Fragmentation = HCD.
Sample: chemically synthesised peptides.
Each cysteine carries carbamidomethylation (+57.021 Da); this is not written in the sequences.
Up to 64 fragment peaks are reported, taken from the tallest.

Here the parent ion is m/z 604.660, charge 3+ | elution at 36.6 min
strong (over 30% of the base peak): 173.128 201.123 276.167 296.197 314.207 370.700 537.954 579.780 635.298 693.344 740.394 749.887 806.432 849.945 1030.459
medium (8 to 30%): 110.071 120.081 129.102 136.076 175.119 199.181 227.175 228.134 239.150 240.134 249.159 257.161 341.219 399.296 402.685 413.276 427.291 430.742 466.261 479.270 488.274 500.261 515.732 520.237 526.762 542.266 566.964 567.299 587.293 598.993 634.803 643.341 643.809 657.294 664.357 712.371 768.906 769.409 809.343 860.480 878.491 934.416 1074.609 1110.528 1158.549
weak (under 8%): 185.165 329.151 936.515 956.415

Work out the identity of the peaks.
175.119 (y1), 276.167 (y2), 520.237 (y4), 657.294 (y5), 329.151 (y5^2), 402.685 (y6^2), 1030.459 (y8), 515.732 (y8^2), 1158.549 (y9), 579.780 (y9^2), 643.809 (y10^2), 693.344 (y11^2), 749.887 (y12^2), 500.261 (y12^3), 806.432 (y13^2), 537.954 (y13^3), 849.945 (y14^2), 566.964 (y14^3), 201.123 (b2), 314.207 (b3), 427.291 (b4), 768.906 (b13^2), 634.803 (y10-H2O^2), 635.298 (y10-NH3^2), 296.197 (b3-H2O), 173.128 (a2), 399.296 (a4), 199.181 (internal LL-CO), 227.175 (internal LL), 228.134 (internal VQ), 257.161 (internal QK), 341.219 (internal LVQ), 413.276 (internal SLLV), 110.071 (immonium H), 120.081 (immonium F), 567.299 (y14^3+i), 769.409 (b13^2+i)

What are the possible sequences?
LSLLVQKPEFHEDTR - 99%